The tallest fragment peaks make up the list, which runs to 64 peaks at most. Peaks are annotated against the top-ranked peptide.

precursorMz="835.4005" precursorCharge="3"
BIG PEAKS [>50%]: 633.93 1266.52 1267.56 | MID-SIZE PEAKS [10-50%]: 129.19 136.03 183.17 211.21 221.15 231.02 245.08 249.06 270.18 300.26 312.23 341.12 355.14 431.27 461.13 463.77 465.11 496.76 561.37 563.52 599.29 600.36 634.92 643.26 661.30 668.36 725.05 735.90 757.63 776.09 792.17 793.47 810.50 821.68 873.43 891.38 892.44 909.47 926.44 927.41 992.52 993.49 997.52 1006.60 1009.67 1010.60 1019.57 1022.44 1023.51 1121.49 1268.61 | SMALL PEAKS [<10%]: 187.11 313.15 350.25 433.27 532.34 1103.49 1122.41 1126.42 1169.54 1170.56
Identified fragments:
| m/z | ion |
|---|---|
| 187.11 | y3++ |
| 221.15 | a2+ |
| 231.02 | b2-H2O+ |
| 245.08 | y2+ |
| 249.06 | b2+ |
| 300.26 | y5++ |
| 350.25 | b3+ |
| 355.14 | y3-H2O+ |
| 431.27 | b4-H2O+ |
| 463.77 | y8++ |
| 532.34 | b5-H2O+ |
| 599.29 | y5+ |
| 600.36 | y5+ isotope |
| 633.93 | y12++ |
| 661.30 | b6-H2O+ |
| 668.36 | b12++ |
| 891.38 | b8-H2O+ |
| 892.44 | b8-H2O+ isotope |
| 909.47 | b8+ |
| 926.44 | y8+ |
| 927.41 | y8+ isotope |
| 992.52 | b9-H2O+ |
| 993.49 | b9-H2O+ isotope |
| 997.52 | y9+ |
| 1019.57 | y19-H2O++ |
| 1121.49 | b10-H2O+ or b21-H2O++ |
| 1169.54 | y11+ |
| 1170.56 | y11+ isotope |
| 1266.52 | y12+ |
| 1267.56 | y12+ isotope |
Best match: TFTVTEMVTEVPGDAPTEPEKPE (prob. 0.99)
Modifications: none; Molecular formula: C109H170N24O41S; Calculated mass: 2503.1676 Da; Mass error: +4.8 ppm; Matched intensity: 56%; Bond coverage: 10 of 22; Neutral mass: 2503.180 Da; Stretches of unproven order: T1-F2, V4-V8, T9-V11, G13-D14, P16-E18, P19-E20, P22-E23

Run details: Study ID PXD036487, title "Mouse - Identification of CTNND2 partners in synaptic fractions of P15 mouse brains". The material is from Mus musculus. The sample: strain: Swiss; material: brain synaptic membrane fraction; time: postnatal day 15. Proteins were subjected to digestion with trypsin. The fragmentation method was HCD, and the measurements were made on Orbitrap Fusion. MS2 resolution: low (0.5 m/z tolerance).